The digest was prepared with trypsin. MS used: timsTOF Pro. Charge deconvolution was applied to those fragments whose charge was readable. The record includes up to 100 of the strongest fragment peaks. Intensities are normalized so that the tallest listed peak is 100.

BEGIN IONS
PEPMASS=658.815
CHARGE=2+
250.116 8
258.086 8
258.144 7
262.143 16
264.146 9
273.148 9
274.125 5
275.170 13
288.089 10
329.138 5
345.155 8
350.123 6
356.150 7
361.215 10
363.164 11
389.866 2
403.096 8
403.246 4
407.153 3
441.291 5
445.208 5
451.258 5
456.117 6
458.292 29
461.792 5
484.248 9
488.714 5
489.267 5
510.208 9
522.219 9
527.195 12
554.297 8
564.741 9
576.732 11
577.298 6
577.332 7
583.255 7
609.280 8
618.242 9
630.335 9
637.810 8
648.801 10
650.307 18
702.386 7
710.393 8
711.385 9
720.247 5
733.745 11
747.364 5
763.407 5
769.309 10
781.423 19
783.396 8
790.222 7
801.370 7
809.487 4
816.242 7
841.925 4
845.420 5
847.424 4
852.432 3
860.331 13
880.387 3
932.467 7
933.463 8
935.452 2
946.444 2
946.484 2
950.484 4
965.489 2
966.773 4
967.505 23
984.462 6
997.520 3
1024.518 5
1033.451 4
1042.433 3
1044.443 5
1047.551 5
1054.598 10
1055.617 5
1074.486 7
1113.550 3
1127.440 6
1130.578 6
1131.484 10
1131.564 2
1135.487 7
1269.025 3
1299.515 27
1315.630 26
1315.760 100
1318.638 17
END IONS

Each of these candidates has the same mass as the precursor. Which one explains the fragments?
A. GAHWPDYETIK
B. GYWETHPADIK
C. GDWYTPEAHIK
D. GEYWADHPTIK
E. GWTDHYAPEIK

Best fit: D
b and y ions with a match: 0 for A, 1 for B, 0 for C, 6 for D and 1 for E.

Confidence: 99%
Fragment assignments: 458.292 -> y4, 484.248 -> y8^2, 650.307 -> parent-NH3^2, 710.393 -> y6, 763.407 -> y7-H2O, 781.423 -> y7, 950.484 -> y8-NH3, 967.505 -> y8, 1113.550 -> y9-NH3, 1130.578 -> y9